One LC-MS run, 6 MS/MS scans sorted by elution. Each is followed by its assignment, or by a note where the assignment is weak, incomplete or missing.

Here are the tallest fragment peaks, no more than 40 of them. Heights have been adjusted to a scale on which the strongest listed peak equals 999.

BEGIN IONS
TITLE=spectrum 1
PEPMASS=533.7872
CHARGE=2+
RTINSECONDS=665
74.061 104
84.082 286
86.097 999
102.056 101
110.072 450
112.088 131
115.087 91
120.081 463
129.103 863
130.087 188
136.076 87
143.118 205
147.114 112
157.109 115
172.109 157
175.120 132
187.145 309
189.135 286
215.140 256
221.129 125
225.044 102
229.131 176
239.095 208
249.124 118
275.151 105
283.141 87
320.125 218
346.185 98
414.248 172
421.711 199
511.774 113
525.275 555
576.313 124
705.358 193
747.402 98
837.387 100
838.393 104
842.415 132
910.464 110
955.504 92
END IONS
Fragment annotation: 525.275 precursor-NH3 2+; 189.135 y1; 172.109 y1-NH3; 112.088 immonium R-NH3; 910.464 y7; 74.061 immonium T; 102.056 immonium E; 747.402 y6; 136.076 immonium Y
Putative peptide: RYQTTVER[Methyl] (0.30); alternatively RYQTTVE[Methyl]R (0.05)
Neutral mass: 1065.560 Da

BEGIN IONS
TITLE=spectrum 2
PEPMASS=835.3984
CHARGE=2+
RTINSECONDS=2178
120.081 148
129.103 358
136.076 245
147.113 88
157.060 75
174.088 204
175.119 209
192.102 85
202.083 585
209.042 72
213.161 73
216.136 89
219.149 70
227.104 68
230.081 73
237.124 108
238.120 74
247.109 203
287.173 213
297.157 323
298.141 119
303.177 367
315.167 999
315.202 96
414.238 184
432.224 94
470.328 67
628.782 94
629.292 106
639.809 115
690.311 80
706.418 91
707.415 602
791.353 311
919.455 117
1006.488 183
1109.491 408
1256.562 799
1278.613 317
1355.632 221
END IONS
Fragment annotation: 315.167 b3; 1256.562 y10; 202.083 b2; 1109.491 y9; 303.177 y2; 297.157 b3-H2O; 791.353 y6; 1355.632 y11; 287.173 a3; 175.119 y1; 174.088 a2; 414.238 b4; 1006.488 y8; 120.081 immonium F; 298.141 b3-NH3; 919.455 y7; 432.224 y3; 628.782 y10 2+; 216.136 int(SK); 690.311 y5; 213.161 int(LV)
Putative peptide: NSLVFCSKTEEEQR (0.99)
Formula: C69H112N20O26S | Theoretical neutral mass: 1668.7777 Da | Error: +2.7 ppm | Backbone bonds with an ion: 11 of 13 | Protein: Putative PQQ biosynthesis protein C (pqqC, Q1PYI1) | Neutral mass: 1668.782 Da

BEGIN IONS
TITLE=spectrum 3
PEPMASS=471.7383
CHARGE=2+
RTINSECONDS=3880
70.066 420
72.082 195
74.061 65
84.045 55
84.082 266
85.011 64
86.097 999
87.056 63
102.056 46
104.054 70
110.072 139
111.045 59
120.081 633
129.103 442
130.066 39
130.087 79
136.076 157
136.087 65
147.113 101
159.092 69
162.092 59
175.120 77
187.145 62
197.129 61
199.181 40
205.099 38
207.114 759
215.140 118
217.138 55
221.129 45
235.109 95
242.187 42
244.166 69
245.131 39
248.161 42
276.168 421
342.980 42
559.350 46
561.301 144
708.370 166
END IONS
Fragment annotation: no ion series assigned
Putative peptide: no reliable match
Neutral mass: 941.462 Da

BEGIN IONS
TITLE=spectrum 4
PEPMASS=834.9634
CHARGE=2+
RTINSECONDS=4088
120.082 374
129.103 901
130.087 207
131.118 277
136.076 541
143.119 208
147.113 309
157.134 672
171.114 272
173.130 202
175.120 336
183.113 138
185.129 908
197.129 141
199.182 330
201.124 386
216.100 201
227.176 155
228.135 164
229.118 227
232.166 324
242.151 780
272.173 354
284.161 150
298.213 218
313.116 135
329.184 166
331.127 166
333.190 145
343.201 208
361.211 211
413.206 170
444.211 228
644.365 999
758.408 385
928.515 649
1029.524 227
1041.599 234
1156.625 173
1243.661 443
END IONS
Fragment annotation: 644.365 y6; 185.129 b2; 129.103 y1-H2O; 242.151 int(IQ); 157.134 a2; 928.515 y9; 1243.661 y12; 201.124 y2-NH3; 758.408 y7; 199.182 int(II-CO); 147.113 y1; 171.114 int(IG); 1041.599 y10; 444.211 int(IQSD); 229.118 int(DI); 298.213 b3; 361.211 y3; 143.119 int(IG-CO); 343.201 y3-H2O; 130.087 y1-NH3; 216.100 int(QS); 1156.625 y11; 331.127 int(QSD); 329.184 int(IQS); 228.135 int(LN); 227.176 int(II); 284.161 int(PSV); 313.116 int(QSD-H2O)
Putative peptide: AIIQSDIGLNPSVE[Methyl]AK (0.65)
Neutral mass: 1667.912 Da

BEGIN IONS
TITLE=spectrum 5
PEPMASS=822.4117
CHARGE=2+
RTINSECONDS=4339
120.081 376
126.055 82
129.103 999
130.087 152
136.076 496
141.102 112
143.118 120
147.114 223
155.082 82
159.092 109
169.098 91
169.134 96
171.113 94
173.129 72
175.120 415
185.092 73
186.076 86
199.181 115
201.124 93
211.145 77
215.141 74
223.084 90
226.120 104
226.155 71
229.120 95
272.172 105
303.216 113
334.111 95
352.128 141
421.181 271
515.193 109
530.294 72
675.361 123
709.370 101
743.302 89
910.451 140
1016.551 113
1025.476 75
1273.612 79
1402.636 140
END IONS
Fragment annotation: 136.076 immonium Y; 175.120 y1; 120.081 immonium F; 910.451 y7; 1402.636 y11; 1025.476 y8
Putative peptide: KIETFDAE[Methyl]NYMIR (0.35)
Neutral mass: 1642.809 Da

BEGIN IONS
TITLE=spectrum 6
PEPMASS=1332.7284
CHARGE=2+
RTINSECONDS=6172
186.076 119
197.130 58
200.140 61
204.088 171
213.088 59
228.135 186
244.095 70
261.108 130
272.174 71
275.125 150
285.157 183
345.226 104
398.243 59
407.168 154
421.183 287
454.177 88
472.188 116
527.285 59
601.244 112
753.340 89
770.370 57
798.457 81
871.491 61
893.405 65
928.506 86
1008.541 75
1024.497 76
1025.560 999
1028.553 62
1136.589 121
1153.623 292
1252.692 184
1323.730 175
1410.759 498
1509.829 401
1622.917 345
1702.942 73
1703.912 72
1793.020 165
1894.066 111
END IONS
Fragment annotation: 1025.560 y11; 1410.759 y15; 1509.829 y16; 1622.917 y17; 1153.623 y12; 228.135 b2; 1252.692 y13; 285.157 b3; 1323.730 y14; 1793.020 y19; 1894.066 y20; 345.226 y3; 753.340 b7-NH3; 928.506 y10; 1024.497 b10-NH3; 1008.541 y11-NH3; 244.095 int(EN); 200.140 a2; 871.491 y9; 398.243 b4; 527.285 b5; 770.370 b7
Putative peptide: NLGLENETGIIVSAVQPGGPAAMVGIR selected as M+1 (0.98)
Formula: C115H195N33O37S | Theoretical neutral mass: 2662.4112 Da | Backbone bonds with an ion: 16 of 26 | Protein: Probable periplasmic serine endoprotease DegP-like (degP, Q1Q2D9) | Neutral mass: 2663.442 Da (M+1 peak)

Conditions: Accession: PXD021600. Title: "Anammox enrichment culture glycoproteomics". Species in the dataset: Candidatus Kuenenia stuttgartensis and Candidatus Brocadia sapporoensis. The study characterises the surface-layer protein glycosylation of anammox bacteria, mainly Ca. Kuenenia stuttgartiensis, using a new untargeted glycoproteomics approach that bins glycan masses from high-resolution shotgun proteomics data. Enrichment culture biomass and a gel-isolated putative surface-layer protein of Ca. Brocadia sapporoensis were analysed. Bead-beating lysis, TCA precipitation, reduction/alkylation, trypsin digestion, HLB desalting, optional ZIC glycopeptide enrichment or in-gel digestion; nanoLC C18 on Q Exactive Plus, DDA top10 (MS2 17K or 140K resolution). The sample: material: enrichment culture biomass. Peptides were produced with trypsin as the protease. The data were collected using HCD fragmentation.